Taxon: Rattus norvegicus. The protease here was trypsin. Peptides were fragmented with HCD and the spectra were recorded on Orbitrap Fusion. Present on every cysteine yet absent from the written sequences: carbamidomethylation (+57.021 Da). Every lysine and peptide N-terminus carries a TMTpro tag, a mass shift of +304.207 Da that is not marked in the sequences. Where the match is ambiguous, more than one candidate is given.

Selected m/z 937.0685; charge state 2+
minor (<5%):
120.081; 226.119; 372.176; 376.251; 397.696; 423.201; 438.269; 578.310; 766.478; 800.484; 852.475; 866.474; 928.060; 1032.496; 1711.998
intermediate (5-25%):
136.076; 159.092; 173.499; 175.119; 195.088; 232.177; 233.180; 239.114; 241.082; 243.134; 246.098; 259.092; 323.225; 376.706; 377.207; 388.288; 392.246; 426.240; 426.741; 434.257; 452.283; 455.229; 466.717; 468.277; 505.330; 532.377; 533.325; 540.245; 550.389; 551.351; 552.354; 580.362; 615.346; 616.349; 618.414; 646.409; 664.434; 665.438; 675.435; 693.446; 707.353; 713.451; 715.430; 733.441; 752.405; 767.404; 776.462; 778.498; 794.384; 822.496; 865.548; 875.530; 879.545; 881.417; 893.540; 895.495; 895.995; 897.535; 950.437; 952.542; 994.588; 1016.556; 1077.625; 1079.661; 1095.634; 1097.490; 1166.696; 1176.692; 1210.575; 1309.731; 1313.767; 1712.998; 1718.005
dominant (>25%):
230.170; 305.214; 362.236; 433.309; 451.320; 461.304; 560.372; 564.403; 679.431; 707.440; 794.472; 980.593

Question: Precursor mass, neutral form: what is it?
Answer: Neutral mass = 2 × (m/z − 1.00728) = 1872.122 Da.

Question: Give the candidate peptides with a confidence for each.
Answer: GVVFSVTTVDLK
Confidence: 0.99
Close rivals: none in contention

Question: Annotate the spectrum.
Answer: {"451.320": "y1", "564.403": "y2", "679.431": "y3", "778.498": "y4", "879.545": "y5", "980.593": "y6", "1079.661": "y7", "1166.696": "y8", "1313.767": "y9", "362.236": "b1", "461.304": "b2", "560.372": "b3", "707.440": "b4", "794.472": "b5", "893.540": "b6", "994.588": "b7", "1095.634": "b8", "1309.731": "b10", "776.462": "b5-H2O", "875.530": "b6-H2O", "1077.625": "b8-H2O", "1176.692": "b9-H2O", "433.309": "a2", "532.377": "a3", "766.478": "a5", "865.548": "a6", "928.060": "p-H2O^2", "120.081": "immonium F", "305.214": "intact tag"}

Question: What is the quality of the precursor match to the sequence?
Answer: The expected m/z is 937.0681, making the error +0.4 ppm.

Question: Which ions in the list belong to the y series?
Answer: y1, y2, y3, y4, y5, y6, y7, y8 and y9.

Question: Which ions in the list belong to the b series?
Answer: b1, b2, b3, b4, b5, b6, b7, b8 and b10.

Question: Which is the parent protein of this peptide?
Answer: Chloride intracellular channel protein 4 (Clic4, Q9Z0W7), residues 49 to 60.